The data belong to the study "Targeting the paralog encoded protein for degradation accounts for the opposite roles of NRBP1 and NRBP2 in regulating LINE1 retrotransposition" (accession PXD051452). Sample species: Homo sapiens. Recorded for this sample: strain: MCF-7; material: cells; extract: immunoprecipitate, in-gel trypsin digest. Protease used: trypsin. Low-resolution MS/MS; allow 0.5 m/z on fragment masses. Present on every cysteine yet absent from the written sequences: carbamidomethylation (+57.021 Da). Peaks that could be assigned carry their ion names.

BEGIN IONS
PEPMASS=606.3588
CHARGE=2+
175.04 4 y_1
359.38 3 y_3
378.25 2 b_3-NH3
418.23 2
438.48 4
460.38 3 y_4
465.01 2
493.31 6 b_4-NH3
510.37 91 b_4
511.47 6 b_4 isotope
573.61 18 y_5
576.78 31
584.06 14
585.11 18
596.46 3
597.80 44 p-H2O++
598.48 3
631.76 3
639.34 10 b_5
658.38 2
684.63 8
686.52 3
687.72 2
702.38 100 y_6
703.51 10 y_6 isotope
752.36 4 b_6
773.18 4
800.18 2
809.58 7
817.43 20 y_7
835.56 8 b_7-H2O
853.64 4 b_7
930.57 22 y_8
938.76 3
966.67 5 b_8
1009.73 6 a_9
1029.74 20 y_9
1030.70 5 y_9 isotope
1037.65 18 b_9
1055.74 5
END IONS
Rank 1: (+26.02)-RVLDELTLAR (prob. 0.90)
Modifications: an acetaldehyde adduct on the N-terminus; Monoisotopic mass: 1210.7034 Da; Mass error: -0.3 ppm; Explained intensity: 77%; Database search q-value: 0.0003; Measured neutral mass: 1210.703 Da; Order not fixed by the main ion series: none